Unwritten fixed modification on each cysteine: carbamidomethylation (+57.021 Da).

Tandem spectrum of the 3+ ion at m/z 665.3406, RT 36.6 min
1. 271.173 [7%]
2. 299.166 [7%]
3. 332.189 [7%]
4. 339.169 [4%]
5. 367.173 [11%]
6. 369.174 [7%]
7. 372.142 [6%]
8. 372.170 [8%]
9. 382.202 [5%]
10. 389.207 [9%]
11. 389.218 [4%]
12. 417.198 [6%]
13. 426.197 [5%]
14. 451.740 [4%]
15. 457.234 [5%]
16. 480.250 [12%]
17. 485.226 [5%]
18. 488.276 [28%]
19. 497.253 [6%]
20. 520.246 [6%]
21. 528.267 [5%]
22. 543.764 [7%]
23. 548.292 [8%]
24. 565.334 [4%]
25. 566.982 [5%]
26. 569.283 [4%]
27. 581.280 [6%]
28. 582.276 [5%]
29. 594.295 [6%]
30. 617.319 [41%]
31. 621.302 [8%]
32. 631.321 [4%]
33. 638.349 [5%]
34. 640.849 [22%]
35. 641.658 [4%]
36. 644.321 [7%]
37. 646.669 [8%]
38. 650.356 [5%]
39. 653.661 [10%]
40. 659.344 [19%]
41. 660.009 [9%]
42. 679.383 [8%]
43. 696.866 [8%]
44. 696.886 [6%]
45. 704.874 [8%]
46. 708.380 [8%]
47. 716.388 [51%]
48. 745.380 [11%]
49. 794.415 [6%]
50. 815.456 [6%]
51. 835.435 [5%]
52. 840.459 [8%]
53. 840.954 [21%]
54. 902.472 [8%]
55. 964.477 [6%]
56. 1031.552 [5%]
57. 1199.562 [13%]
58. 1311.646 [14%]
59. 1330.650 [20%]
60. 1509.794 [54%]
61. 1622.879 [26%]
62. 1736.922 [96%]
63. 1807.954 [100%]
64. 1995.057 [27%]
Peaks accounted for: 332.189 (y3 +GQK); 389.218 (y4 +G); 488.276 (y5 +V); 617.319 (y6 +E); 716.388 (y7 +V); 815.456 (y8 +V); 902.472 (y9 +S); 451.740 (y9^2+); 640.849 (y13^2+); 704.874 (y14^2+ +Q); 1509.794 (y15 +T); 1622.879 (y16 +I); 840.459 (y17^2+ +G); 1736.922 (y18 +G); 1807.954 (y19 +A); 372.142 (b5); 485.226 (b6 +I); 426.197 (b9^2+ +TQH); 964.477 (b10 +I); 417.198 (b9-18^2+); 581.280 (b13-18^2+); 794.415 (b17-18^2+); 457.234 (a6); 659.344 (p-18^3+); 367.173 (TQH internal); 480.250 (ITQH internal)
Potential peptides:
1. GEAGGITQHIGASVVEVGGQK, 0.99
Elemental formula: C84H140N26O30; Share of listed intensity explained: 64%; Cleavages seen: 16 of 20; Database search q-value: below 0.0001; Order taken from the database: G1-E2, G11-A12, G19-K21

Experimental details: Peptides were produced with trypsin as the protease.